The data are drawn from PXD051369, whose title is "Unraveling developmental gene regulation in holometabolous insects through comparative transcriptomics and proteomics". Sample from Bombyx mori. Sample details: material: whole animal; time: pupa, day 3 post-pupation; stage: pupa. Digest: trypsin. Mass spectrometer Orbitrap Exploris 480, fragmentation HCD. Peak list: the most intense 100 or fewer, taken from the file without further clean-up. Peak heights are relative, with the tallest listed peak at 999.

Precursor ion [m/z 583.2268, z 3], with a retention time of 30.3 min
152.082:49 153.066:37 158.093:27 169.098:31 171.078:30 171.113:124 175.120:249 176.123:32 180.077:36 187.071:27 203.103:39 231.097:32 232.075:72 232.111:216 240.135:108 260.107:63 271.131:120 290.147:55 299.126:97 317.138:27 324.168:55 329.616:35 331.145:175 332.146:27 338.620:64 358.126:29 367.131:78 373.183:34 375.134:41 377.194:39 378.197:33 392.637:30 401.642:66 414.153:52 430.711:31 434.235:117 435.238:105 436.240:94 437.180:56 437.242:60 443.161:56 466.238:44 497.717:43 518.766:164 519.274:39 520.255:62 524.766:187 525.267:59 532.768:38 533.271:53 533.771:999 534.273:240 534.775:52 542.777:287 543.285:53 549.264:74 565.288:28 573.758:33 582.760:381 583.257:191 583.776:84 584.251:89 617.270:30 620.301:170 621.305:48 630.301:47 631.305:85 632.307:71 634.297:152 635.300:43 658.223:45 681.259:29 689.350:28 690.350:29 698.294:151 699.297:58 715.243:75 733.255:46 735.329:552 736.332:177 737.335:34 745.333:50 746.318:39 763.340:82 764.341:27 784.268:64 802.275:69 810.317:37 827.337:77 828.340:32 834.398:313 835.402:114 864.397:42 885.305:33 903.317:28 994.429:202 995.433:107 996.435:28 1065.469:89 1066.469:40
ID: [+42.0106]-HHDEDGSTENFM[+15.9949]DR
Est. probability: 0.90
Runners-up: -
Mods: acetylation on the N-terminus and oxidation on M12
Monoisotopic mass: 1746.6540 Da
Error: +2.6 ppm
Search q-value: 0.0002
Annotation: y1 175.120 | y2 290.147 | y3 437.180 | y5 698.294 | y6 827.337 | b1 180.077 | b2 317.138 | b5++ 338.620 | b6 733.255 | b6++ 367.131 | y1-NH3 158.093 | y3-CH4SO 373.183 | y4-CH4SO 520.255 | y5-CH4SO 634.297 | y6-CH4SO 763.340 | y6-NH3 810.317 | b2-H2O 299.126 | b3-H2O 414.153 | b5-H2O 658.223 | b5-H2O++ 329.616 | b6-H2O 715.243 | b6-H2O++ 358.126 | b7-H2O 802.275 | b7-H2O++ 401.642 | b8-H2O 903.317 | a1 152.082 | y1 isotope 176.123 | y5-CH4SO isotope 635.300 | y5 isotope 699.297 | y6-CH4SO isotope 764.341 | y6 isotope 828.340